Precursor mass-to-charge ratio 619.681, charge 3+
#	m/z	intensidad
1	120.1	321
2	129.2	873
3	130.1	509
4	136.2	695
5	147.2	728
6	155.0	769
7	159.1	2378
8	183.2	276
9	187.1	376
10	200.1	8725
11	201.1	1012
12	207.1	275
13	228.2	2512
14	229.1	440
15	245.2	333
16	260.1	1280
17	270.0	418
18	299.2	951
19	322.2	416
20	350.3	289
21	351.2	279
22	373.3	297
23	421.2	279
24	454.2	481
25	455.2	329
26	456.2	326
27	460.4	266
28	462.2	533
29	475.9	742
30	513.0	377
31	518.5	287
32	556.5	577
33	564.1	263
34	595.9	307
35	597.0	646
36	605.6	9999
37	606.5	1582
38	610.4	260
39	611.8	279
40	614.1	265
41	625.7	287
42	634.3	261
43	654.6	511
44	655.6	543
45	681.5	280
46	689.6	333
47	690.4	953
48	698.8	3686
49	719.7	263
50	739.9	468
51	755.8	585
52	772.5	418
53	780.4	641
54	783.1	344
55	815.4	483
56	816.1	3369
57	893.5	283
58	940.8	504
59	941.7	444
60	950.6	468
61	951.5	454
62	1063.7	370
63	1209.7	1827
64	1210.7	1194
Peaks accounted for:
y1-18	129.2
imm Y	136.2
y1	147.2
imm W	159.1
a2	200.1
b2	228.2
y2	260.1
b3	299.2
y3	373.3
b4	462.2
y12^2+	605.6
y6	654.6
y13^2+	698.8
y15^2+	815.4
y9	940.8
y12	1209.7
y12 isotope	1210.7
Putative peptide: (cam)-GLAYWPGDGKTPALILK [favoured, 70%]
Precursor neutral mass: 1856.021 Da

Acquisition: Species sampled: Methylorubrum extorquens PA1. The study examines how rare-earth elements such as La3+ regulate methanol dehydrogenases and other proteins in the phyllosphere bacterium Methylobacterium extorquens PA1. Proteomes of bacteria recovered from Arabidopsis thaliana leaves (in planta) were compared with those of bacteria grown on plates, and La3+-regulated proteins were identified in defined media. Sample conditions: strain: PA1; material: bacterial cells. Digestion enzyme: trypsin. Spectra from Orbitrap Fusion, fragmentation method HCD. MS2 resolution: low (0.5 m/z tolerance).